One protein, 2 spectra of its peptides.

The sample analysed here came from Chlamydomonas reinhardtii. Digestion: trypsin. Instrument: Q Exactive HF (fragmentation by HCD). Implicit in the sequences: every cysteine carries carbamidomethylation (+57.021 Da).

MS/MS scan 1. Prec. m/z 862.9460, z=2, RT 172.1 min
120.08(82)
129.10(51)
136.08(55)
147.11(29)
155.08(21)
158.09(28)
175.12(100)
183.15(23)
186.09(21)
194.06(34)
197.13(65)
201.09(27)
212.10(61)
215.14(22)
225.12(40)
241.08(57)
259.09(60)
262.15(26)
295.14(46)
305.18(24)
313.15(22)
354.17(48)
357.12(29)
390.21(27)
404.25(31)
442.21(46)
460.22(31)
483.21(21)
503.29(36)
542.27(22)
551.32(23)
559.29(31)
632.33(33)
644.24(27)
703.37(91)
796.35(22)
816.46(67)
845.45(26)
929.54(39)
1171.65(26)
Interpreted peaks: 158.09 is y1-NH3 | 175.12 is y1 | 186.09 is int. AN | 197.13 is a2 | 201.09 is int. EA | 225.12 is b2 | 241.08 is int. EE-H2O | 259.09 is int. EE | 262.15 is y2 | 354.17 is b3 | 390.21 is y3 | 483.21 is b4 | 503.29 is y4 | 632.33 is y5 | 703.37 is y6 | 796.35 is b7 | 816.46 is y7 | 929.54 is y8 | 1171.65 is y10
Interpretation: (pyro)-QLEEANQLIAELQSR
Certainty: 0.99

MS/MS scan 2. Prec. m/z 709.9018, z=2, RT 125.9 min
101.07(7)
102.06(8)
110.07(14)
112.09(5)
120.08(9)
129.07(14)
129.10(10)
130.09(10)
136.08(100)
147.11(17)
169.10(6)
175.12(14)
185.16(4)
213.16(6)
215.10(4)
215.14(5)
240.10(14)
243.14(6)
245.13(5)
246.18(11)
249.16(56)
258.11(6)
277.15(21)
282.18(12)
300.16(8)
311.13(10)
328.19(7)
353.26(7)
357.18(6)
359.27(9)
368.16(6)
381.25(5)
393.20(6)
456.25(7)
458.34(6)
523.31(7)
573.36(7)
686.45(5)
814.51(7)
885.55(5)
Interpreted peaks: 101.07 is immonium Q | 102.06 is immonium E | 129.07 is int. AG | 129.10 is y1-H2O | 130.09 is y1-NH3 | 136.08 is immonium Y | 147.11 is y1 | 185.16 is int. VL-CO | 213.16 is int. VL | 215.10 is int. DV | 215.14 is int. LE-CO | 240.10 is int. EQ-H2O | 243.14 is int. LE | 246.18 is y2 | 249.16 is a2 | 258.11 is int. EQ | 277.15 is b2 | 300.16 is int. AID | 328.19 is int. IDV | 357.18 is int. GAID | 359.27 is y3 | 458.34 is y4 | 573.36 is y5 | 686.45 is y6 | 814.51 is y8 | 885.55 is y9
Interpretation: YLEQAGAIDVLVK
Certainty: 0.99

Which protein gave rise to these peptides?
Flagellar associated protein 174 (CHLRE_02g105950v5, A8I439).

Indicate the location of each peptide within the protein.
YLEQAGAIDVLVK (12-24), QLEEANQLIAELQSR (68-82).

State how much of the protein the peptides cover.
30% (28 of 93 residues).